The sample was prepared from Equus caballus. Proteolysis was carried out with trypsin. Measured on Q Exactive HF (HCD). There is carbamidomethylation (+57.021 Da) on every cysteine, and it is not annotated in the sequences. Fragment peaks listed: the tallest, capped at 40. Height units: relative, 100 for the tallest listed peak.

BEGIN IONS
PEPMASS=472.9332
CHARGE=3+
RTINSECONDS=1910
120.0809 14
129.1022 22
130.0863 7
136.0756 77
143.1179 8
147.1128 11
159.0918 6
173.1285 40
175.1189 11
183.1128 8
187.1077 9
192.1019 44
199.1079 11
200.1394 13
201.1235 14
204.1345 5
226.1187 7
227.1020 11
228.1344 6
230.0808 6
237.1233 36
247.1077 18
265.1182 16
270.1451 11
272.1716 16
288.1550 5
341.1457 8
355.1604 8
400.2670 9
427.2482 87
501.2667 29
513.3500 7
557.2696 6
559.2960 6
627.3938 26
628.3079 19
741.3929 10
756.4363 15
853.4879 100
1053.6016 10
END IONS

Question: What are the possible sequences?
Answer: YTVSIPENLKPR (prob. 99%)

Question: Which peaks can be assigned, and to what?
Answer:
853.4879: y(7)
427.2482: y(7)^2
136.0756: imm Y
173.1285: TV-CO internal
237.1233: a(2)
627.3938: y(5)
247.1077: b(2)-H2O
265.1182: b(2)
272.1716: y(2)
756.4363: y(6)
201.1235: TV internal
200.1394: NL-CO internal
199.1079: PE-CO internal
227.1020: PE internal
270.1451: TVS-H2O internal
175.1189: y(1)
1053.6016: y(9)
400.2670: y(3)
187.1077: VS internal
341.1457: PEN internal
183.1128: TV-H2O internal
513.3500: y(4)
228.1344: NL internal
288.1550: TVS internal